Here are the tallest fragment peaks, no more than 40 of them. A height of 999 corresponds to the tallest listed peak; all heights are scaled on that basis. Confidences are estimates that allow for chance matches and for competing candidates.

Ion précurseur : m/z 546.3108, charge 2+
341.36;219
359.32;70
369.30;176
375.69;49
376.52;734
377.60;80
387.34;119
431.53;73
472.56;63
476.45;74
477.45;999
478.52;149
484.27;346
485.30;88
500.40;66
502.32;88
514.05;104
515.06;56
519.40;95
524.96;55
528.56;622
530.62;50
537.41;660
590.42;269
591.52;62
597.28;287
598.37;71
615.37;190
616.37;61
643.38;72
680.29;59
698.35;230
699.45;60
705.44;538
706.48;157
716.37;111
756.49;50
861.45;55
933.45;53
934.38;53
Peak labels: 376.52 [y(1) +K(tmt)]; 477.45 [y(2) +T]; 590.42 [y(3) +L]; 705.44 [y(4) +D]; 431.53 [y(6)^2 +GV]; 387.34 [b(4)]; 502.32 [b(5) +D]; 615.37 [b(6) +L]; 716.37 [b(7) +T]; 369.30 [b(4)-18]; 484.27 [b(5)-18]; 597.28 [b(6)-18]; 698.35 [b(7)-18]; 537.41 [precursor-18^2]; 377.60 [y(1) isotope]; 478.52 [y(2) isotope]; 485.30 [b(5)-18 isotope]; 591.52 [y(3) isotope]; 598.37 [b(6)-18 isotope]; 616.37 [b(6) isotope]; 699.45 [b(7)-18 isotope]; 706.48 [y(4) isotope]
Top hit: ETGVDLTK(tmt) (confidence 0.99)
Monoisotopic mass: 1090.6073 Da; Backbone bonds with an ion: 5 of 7; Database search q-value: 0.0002; From protein: Stress-70 protein, mitochondrial (Hspa9, P38647); Protein's organism: Mus musculus; Neutral mass: 1090.607 Da; Order not shown by the fragments: E1-T2, G3-V4

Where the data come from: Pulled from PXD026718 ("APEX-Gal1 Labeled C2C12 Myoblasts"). Origin (species): Mus musculus. Conditions of this sample: strain: C2C12; material: myoblast cells; treatment: APEX-galectin-1 proximity labeling; extract: streptavidin enrichment of biotinylated proteins. The sample was digested using trypsin. Acquisition: CID on Orbitrap Fusion. Fragment masses are of low resolution, good to about 0.5 m/z.